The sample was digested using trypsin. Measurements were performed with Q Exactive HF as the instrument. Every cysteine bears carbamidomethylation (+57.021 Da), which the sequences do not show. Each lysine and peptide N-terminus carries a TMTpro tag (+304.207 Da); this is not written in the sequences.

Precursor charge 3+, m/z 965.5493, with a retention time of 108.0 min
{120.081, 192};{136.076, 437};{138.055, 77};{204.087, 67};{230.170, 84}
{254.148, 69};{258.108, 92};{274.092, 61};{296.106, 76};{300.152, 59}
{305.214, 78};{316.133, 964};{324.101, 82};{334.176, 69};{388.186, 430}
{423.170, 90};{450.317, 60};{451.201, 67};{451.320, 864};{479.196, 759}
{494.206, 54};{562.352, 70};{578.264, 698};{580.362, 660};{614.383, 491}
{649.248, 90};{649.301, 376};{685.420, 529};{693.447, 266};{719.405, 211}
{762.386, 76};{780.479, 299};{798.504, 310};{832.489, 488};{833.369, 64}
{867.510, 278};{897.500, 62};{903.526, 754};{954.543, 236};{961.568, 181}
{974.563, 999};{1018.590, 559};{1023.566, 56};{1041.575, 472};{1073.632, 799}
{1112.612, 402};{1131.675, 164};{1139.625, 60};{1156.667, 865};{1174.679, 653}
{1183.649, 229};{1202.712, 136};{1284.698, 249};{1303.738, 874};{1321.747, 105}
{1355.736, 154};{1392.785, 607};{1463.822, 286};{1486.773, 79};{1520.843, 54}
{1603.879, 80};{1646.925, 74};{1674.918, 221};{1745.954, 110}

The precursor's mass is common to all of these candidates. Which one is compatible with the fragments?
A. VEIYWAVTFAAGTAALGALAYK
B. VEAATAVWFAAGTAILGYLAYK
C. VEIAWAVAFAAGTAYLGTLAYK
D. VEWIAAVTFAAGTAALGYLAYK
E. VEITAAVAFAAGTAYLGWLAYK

Select D (VEWIAAVTFAAGTAALGYLAYK). The counts of b and y ions that match are 4 for A, 7 for B, 9 for C, 18 for D and 4 for E.

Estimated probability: 99%
Peak assignments: 120.081 [imm F], 136.076 [imm Y], 305.214 [intact tag], 334.176 [int LGY], 451.320 [y1+], 614.383 [y2+], 685.420 [y3+], 719.405 [b3+], 798.504 [y4+], 832.489 [b4+], 903.526 [b5+], 961.568 [y5+], 974.563 [b6+], 1018.590 [y6+], 1023.566 [y18-NH3++], 1073.632 [b7+], 1131.675 [y7+], 1156.667 [b8-H2O+], 1174.679 [b8+], 1202.712 [y8+], 1303.738 [b9-H2O+], 1321.747 [b9+], 1392.785 [b10+], 1463.822 [b11+], 1520.843 [b12+], 1603.879 [b13-H2O+], 1674.918 [b14-H2O+], 1745.954 [b15-H2O+]